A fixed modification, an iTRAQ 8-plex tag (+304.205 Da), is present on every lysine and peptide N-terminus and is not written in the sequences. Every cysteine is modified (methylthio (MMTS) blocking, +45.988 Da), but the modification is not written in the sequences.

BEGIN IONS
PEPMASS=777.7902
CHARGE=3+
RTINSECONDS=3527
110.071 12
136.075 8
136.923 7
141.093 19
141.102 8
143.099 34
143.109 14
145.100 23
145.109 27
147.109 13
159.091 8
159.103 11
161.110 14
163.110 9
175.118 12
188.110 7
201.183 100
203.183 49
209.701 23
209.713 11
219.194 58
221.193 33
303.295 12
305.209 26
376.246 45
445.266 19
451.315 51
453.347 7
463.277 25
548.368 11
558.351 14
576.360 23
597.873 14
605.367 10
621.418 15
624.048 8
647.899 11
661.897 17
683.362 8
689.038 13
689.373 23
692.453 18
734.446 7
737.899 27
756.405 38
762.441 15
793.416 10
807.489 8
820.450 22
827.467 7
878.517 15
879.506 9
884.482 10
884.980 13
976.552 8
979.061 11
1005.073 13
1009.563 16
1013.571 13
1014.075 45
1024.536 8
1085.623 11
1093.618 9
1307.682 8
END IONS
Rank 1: ASIWKQMADAGIK, firm
PTMs: only the fixed ones | Elemental formula: C84[13C]21H175N26[15N]3O27S | Monoisotopic mass: 2330.3549 Da | Share of listed intensity explained: 33% | Measured neutral mass: 2330.349 Da | Stretches of unproven order: none
Ions assigned: y1 +K 451.315, y3 +GI 621.418, y4 +A 692.453, y5 +D 807.489, y6 +A 878.517, y7 +M 1009.563, b1 +A 376.246, b2 +S 463.277, b3 +I 576.360, b4 +W 762.441, b5^2 +K 597.873, b6^2 +Q 661.897, b9^2 +MAD 820.450, b11^2 +AG 884.482, b2-H2O 445.266, b3-H2O 558.351, a3 548.368, a4 734.446, immonium W 159.091, cleaved tag 305.209, b11^2 M+1 884.980

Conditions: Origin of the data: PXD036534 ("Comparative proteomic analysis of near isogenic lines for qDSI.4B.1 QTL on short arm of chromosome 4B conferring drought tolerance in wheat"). The sample analysed here came from Triticum aestivum. Experimental condition: strain: near-isogenic line pair qDSI.4B.1-8; material: flag leaf; time: 7 days after anthesis; fraction: 8. Cleaved with trypsin. Instrument for these spectra: Q Exactive HF.